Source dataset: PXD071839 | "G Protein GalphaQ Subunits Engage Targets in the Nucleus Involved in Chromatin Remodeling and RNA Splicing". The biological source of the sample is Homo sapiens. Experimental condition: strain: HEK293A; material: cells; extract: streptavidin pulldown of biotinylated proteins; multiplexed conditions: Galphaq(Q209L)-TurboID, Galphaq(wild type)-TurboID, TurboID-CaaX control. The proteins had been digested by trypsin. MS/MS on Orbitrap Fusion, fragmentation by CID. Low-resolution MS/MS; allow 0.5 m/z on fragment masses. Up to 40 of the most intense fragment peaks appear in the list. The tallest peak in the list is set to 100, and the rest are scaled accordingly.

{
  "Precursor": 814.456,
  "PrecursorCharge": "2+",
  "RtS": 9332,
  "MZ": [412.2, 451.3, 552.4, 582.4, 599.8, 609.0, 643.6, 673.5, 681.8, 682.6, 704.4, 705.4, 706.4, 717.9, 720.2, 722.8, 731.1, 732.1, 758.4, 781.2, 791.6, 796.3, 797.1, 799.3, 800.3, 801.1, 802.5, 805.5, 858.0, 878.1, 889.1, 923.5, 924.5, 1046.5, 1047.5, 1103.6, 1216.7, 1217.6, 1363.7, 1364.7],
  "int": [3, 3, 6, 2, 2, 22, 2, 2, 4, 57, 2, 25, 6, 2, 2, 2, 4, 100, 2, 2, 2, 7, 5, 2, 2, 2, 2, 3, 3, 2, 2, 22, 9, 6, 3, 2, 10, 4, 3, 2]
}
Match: [+304.2071]-GITEPPFGIFVF, probability 99%
PTMs: a TMTpro tag on the N-terminus
Calculated monoisotopic mass: 1626.8982 Da
Explained intensity: 30%
Backbone bonds with an ion: 6 of 11
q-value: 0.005
From protein: Desmoglein-2 (DSG2, Q14126)
Location: 93-104
Precursor neutral mass: 1626.897 Da
Specificity: one end was not made by the enzyme
Order not fixed by the main ion series: G1-E4, P6-F7, V11-F12
Assignments: y3 at 412.2, y5 at 582.4, b4 at 705.4, b4 isotope at 706.4, b5 at 802.5, p-H2O^2 at 805.5, y8 at 923.5, y8 isotope at 924.5, b7 at 1046.5, b7 isotope at 1047.5, b8 at 1103.6, b9 at 1216.7, b9 isotope at 1217.6, b10 at 1363.7, b10 isotope at 1364.7